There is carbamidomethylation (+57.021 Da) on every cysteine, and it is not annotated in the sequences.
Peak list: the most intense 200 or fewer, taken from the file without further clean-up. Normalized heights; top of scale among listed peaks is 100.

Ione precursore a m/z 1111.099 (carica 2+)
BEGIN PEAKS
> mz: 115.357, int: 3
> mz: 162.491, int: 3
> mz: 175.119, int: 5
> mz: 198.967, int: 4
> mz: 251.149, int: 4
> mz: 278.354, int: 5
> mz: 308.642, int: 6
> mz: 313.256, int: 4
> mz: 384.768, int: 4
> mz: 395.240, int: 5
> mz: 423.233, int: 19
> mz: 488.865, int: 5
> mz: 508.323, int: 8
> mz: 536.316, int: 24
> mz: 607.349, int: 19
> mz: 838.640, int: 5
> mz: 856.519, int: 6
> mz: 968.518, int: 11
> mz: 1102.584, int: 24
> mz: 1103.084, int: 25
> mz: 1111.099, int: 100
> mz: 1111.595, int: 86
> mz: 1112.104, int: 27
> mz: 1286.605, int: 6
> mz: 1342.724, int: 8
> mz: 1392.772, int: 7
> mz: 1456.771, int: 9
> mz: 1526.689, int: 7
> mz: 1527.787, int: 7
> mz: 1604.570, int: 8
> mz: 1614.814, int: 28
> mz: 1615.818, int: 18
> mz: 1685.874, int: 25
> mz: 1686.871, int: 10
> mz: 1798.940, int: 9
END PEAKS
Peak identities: 175.119 y1 +R | 856.519 y7 | 1342.724 y12 | 1456.771 y13 +N | 1527.787 y14 +A | 1614.814 y15 +S | 1685.874 y16 +A | 1798.940 y17 +L | 968.518 y18(2+) +H | 423.233 b4 | 536.316 b5 +L | 607.349 b6 +A | 395.240 a4 | 508.323 a5 | 1102.584 precursor-17(2+) | 1111.099 precursor(2+) | 251.149 internal-LH | 1103.084 precursor-17(2+)+i | 1111.595 precursor(2+)+i | 1112.104 precursor(2+)+2i | 1615.818 y15+i | 1686.871 y16+i
Top candidate: TALHLASANGNSEVVQLLLDR
Certainty: good, 90%
Molecular formula: C95H161N29O32; Calculated mass: 2220.1862 Da; Matched intensity: 88%; Cleavages seen: 9 of 20; Observed mass: 2220.183 Da; Stretches of unproven order: T1-L3, G10-V14, V15-D20

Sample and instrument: Sample organism: Homo sapiens. The digest was prepared with trypsin. The spectra were recorded with HCD fragmentation.